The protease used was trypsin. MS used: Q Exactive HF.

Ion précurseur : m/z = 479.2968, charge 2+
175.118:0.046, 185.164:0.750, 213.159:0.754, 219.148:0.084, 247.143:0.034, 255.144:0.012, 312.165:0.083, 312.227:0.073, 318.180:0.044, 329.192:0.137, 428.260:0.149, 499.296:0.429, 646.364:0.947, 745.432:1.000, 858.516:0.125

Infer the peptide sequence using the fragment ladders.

For precursor m/z 479.2968 and charge 2+: neutral mass 956.579 Da.

Start at 19.018 (water plus a proton) and follow the y series from the C-terminus:
y1 175.118: +156.100 = R
y3 329.192: +154.074 = a gap that fits G + P (order open)
y4 428.260: +99.068 = V
y5 499.296: +71.036 = A
y6 646.364: +147.068 = F
y7 745.432: +99.068 = V
y8 858.516: +113.084 = L/I
Interval from the last y ion to the full peptide (MH+): 99.07 = V

b series read N-terminus first; origin at a proton (1.007):
b2 213.159: +212.152 = a gap that fits L/I + V (order open)
b3 312.227: +99.068 = V

Result: VLVFAV{154.074}R, incomplete where a mass is shown. Mass does not tell L from I, so L stands for either.

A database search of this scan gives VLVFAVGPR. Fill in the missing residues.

The gap of 154.074 is GP, calculated 154.074.
The peptide's calculated mass is 956.581 Da.

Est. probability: 99%
Interpreted peaks: 745.432 = y7, 646.364 = y6, 213.159 = b2, 185.164 = a2, 499.296 = y5, 428.260 = y4, 329.192 = y3, 858.516 = y8, 219.148 = int(VF-28), 312.165 = y3-17, 312.227 = b3, 175.118 = y1, 318.180 = int(VFA), 247.143 = int(VF), 255.144 = y2-17